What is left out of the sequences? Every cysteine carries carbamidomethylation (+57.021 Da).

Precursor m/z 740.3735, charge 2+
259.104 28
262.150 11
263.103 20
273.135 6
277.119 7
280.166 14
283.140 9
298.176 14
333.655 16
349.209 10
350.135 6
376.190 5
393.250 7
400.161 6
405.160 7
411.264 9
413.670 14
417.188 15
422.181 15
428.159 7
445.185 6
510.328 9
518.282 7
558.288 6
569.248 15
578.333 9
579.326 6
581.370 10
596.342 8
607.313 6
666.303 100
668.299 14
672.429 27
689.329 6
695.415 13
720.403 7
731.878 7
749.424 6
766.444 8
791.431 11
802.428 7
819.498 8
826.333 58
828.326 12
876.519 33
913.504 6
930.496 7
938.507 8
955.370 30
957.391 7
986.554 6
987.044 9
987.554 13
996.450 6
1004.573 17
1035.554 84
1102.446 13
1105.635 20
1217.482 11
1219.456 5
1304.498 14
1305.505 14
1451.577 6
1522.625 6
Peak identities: 607.313 y5+; 720.403 y6+ +L; 791.431 y7+ +A; 938.507 y8+ +F; 1035.554 y9+ +P; 518.282 y9++; 259.104 b3+ +SGN; 445.185 b4+ +W; 428.159 b4-NH3+; 417.188 a4+
Peptide call: SGNWPFALEMLSK
Confidence: high
Mods: none
Monoisotopic mass: 1478.7228 Da
Matched intensity: 20%
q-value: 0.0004
Protein's organism: Myxococcus xanthus
Order not shown by the fragments: S1-N3, E9-K13
Likely interfering peptide: NAPVTIVAFSDFECPFCSR, 3+, precursor 739.67. Ions: 262.150 y2+; 283.140 b3+; 422.181 y3+; 569.248 y4+; 596.342 b6+; 666.303 y5+; 766.444 b8+; 826.333 y6+; 1102.446 y8+; 1217.482 y9+; 1304.498 y10+; 1451.577 y11+

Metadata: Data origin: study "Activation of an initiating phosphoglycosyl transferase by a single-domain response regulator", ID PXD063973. The origin of the sample is Myxococcus xanthus DK 1622. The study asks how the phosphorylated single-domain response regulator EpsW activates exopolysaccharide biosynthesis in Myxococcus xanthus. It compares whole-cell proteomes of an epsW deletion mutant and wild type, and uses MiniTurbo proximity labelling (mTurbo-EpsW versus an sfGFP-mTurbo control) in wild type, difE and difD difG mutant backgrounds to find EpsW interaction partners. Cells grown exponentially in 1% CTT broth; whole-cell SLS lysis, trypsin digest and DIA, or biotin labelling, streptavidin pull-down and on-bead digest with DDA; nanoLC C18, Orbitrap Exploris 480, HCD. Conditions of this sample: strain: DK1622 background; material: cells. enzyme=trypsin. Run on Orbitrap Exploris 480, fragmented with HCD.